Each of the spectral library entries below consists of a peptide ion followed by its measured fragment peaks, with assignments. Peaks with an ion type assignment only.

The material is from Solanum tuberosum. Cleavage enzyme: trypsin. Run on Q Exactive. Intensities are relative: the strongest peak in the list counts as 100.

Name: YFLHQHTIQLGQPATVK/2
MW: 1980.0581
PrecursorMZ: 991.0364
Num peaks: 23
110.073 71 imm. H
120.082 15 imm. F
136.077 27 imm. Y
246.182 18 y2
252.135 40 int(PAT-H2O)
266.125 24 int(HQ)
270.146 29 int(PAT)
283.145 32 a2
311.140 38 b2
347.230 30 y3
515.320 100 y5
561.283 23 b4
584.799 15 b9++
689.341 31 b5
700.400 22 y7
733.884 18 b12++
813.483 15 y8
826.401 17 b6
1040.536 15 b8
1155.673 18 y11
1168.591 19 b9
1292.737 26 y12
1466.753 30 b12
Est. probability: 0.99

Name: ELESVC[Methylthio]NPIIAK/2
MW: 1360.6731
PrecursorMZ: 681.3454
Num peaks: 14
102.056 48 a1
147.113 29 y1
200.138 79 y2-H2O
215.140 100 a2
218.148 31 y2
225.124 51 b2-H2O
243.134 40 b2
331.234 22 y3
354.166 19 b3-H2O
541.370 35 y5
804.410 63 y7
903.480 17 y8
990.510 34 y9
1119.553 21 y10
Est. probability: 0.99

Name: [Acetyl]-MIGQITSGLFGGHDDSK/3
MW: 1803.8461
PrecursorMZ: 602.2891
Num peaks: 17
104.054 45 imm. M
110.073 27 imm. H
120.082 58 imm. F
147.112 37 y1
174.060 35 b1
228.100 26 int(TSG-H2O)
234.145 87 y2
246.109 24 int(TSG)
287.143 49 b2
299.172 100 int(IGQ)
464.198 22 y4
658.276 23 y6
715.299 92 y7
862.368 92 y8
1032.475 36 y10
1119.507 51 y11
1220.554 43 y12
Est. probability: 0.99